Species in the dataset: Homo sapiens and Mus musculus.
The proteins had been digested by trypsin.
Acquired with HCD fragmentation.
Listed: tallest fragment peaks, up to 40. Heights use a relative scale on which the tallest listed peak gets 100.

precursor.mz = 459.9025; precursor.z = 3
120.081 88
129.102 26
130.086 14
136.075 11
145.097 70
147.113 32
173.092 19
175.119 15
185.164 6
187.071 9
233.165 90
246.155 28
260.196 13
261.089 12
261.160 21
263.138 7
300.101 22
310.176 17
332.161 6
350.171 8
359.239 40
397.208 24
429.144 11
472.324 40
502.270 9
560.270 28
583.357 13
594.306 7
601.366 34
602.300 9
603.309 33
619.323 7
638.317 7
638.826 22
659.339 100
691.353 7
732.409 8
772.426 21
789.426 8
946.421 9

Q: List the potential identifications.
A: TAW[+15.9949]RLDC[+57.0215]AQLK, probability 90%

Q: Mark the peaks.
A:
y1-18	129.102
y1-17	130.086
a2	145.097
y1	147.113
b2	173.092
y2	260.196
y8^2	502.270
y9-18^2	594.306
y5-17	602.300
y9^2	603.309
y5	619.323
y10^2	638.826

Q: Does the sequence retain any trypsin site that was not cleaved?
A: The number of missed sites is 1: after R4.

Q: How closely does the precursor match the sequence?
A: Calculated m/z: 459.9030; error: -1.0 ppm.

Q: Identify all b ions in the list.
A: b2.